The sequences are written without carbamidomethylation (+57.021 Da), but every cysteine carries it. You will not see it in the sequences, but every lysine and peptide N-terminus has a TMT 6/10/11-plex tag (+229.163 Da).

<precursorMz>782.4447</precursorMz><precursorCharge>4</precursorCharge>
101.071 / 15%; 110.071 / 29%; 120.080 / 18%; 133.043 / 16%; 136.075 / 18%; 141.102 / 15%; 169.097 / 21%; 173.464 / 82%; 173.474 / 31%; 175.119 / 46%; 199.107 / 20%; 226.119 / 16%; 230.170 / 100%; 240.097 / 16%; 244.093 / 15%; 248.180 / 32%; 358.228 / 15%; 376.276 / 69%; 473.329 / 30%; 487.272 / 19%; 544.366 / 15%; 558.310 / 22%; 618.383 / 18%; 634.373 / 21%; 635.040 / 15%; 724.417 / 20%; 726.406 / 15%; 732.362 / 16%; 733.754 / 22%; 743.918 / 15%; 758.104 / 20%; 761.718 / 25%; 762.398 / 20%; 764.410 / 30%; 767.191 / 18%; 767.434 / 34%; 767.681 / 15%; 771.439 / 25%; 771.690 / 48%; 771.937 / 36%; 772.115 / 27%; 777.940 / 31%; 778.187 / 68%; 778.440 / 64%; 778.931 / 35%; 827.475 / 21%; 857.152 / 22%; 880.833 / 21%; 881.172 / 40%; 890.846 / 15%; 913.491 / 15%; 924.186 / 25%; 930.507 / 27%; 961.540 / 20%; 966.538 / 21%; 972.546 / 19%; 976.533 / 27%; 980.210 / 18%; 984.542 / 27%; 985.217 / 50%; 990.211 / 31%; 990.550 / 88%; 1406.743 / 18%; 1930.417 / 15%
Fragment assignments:
m/z 175.119: y1 +R
m/z 827.475: y8
m/z 930.507: y16²⁺
m/z 772.115: y18³⁺ +PK
m/z 857.152: y21³⁺ +PAS
m/z 880.833: y22³⁺ +A
m/z 358.228: b1 +Q
m/z 487.272: b2 +E
m/z 558.310: b3 +A
m/z 726.406: b5 +PA
m/z 634.373: b8²⁺ +SPK
m/z 733.754: b15³⁺
m/z 767.434: b16³⁺ +T
m/z 777.940: parent-H2O⁴⁺
m/z 778.187: parent-NH3⁴⁺
m/z 101.071: imm Q
m/z 230.170: tag ion
m/z 778.440: parent-NH3⁴⁺+i
m/z 881.172: y22³⁺+i
Candidates, best first:
1) QEAPASPKPASKPAETPAVTLGNR + a sodium ion in place of a proton (+21.982 Da) (site open) (40%)

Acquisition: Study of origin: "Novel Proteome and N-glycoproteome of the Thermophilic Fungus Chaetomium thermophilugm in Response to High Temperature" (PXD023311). Organism(s): Thermochaetoides thermophila. Sample conditions: strain: CGMCC 3.17990; material: mycelium; medium: CCM medium; time: 3 days growth; temperature: 30, 50 and 55 °C mixed in one TMT set; fraction: 2. For digestion, trypsin was used. The instrument was Q Exactive Plus, and the fragmentation method was HCD.